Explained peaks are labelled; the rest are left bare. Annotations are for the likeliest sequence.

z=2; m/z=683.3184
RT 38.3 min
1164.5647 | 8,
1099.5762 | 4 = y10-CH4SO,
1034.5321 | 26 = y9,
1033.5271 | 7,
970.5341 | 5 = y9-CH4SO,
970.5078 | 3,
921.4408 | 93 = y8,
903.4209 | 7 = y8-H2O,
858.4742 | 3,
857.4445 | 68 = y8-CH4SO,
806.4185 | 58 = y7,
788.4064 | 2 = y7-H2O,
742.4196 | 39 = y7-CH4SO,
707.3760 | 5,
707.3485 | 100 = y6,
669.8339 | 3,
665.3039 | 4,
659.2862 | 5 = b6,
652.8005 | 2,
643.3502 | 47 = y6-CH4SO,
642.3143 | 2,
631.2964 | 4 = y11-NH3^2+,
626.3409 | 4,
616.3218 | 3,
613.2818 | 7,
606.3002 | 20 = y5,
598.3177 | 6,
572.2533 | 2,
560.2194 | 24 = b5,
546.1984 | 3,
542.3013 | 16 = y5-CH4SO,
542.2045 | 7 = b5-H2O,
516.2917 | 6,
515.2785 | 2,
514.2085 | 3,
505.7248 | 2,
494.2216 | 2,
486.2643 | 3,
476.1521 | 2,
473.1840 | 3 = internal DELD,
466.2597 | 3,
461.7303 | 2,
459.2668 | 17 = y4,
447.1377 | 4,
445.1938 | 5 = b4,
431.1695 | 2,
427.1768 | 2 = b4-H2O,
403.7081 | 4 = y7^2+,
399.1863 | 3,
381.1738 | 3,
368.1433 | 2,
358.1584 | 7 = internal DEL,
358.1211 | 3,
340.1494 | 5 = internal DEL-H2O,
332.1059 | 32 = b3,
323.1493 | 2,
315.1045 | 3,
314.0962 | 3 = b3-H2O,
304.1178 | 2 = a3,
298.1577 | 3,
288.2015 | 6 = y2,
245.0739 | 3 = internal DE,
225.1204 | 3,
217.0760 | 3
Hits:
1. SDELDVTM(ox)GNIR | 0.99
PTMs: oxidation on M8
Chemical formula: C54H92N16O23S
Share of listed intensity explained: 84%
Neutral mass: 1364.622 Da
Order not fixed by the main ion series: S1-E3, G9-N10, I11-R12

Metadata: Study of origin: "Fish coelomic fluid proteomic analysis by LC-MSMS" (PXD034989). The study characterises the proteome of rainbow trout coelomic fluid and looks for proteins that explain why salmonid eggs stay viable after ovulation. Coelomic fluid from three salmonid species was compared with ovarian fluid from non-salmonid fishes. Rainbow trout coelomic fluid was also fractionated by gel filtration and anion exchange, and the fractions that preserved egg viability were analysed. Enzyme: trypsin. The instrument was timsTOF Pro.